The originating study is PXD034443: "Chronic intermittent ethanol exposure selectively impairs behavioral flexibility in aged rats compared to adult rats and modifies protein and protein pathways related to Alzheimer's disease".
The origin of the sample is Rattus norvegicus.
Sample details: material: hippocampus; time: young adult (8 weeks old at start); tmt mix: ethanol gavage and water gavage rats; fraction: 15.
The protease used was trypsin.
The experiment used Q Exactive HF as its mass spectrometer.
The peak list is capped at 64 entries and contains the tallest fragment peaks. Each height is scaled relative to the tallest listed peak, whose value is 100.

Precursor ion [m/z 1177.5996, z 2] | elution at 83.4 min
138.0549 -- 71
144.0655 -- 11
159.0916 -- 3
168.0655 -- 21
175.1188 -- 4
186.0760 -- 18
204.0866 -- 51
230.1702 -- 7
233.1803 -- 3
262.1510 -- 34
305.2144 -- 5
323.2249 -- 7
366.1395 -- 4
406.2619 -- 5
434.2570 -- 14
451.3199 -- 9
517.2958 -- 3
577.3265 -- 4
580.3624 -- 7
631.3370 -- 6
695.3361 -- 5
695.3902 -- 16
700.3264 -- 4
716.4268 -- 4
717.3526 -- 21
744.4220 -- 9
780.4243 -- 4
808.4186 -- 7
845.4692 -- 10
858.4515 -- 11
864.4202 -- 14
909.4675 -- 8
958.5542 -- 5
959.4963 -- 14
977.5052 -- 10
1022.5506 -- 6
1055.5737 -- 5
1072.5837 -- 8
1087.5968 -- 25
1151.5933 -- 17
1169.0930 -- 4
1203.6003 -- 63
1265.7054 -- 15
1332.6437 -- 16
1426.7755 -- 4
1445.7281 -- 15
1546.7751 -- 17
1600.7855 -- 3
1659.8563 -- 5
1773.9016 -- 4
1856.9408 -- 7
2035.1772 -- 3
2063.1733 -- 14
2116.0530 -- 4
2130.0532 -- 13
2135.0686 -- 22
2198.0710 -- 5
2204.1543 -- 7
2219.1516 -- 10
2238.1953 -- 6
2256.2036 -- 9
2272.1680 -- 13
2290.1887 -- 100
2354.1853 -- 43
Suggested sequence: (tmtpro)-EM(ox)NLTLEPEIFPAATDSR
Match confidence: firm, 99%
Could also be: none in contention
Calculated mass: 2353.1796 Da | Share of listed intensity explained: 46% | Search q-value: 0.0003
Identified fragments: 1203.6003 is y11; 2354.1853 is precursor; 262.1510 is y2; 1087.5968 is b7-CH4SO; 717.3526 is y7; 1151.5933 is b7; 1546.7751 is y14; 1332.6437 is y12; 1445.7281 is y13; 959.4963 is y9-H2O; 434.2570 is b1; 864.4202 is y8; 845.4692 is b5-CH4SO; 977.5052 is y9; 744.4220 is b4-CH4SO; 909.4675 is b5; 808.4186 is b4; 1856.9408 is y17-CH4SO; 631.3370 is b3-CH4SO; 1022.5506 is b6; 305.2144 is cleaved tag; 958.5542 is b6-CH4SO; 1659.8563 is y15; 695.3361 is b3; 406.2619 is a1; 1773.9016 is y16; 700.3264 is y7-NH3; 175.1188 is y1; 1426.7755 is b10-CH4SO; 1169.0930 is precursor-NH3++; 780.4243 is a4; 517.2958 is b2-CH4SO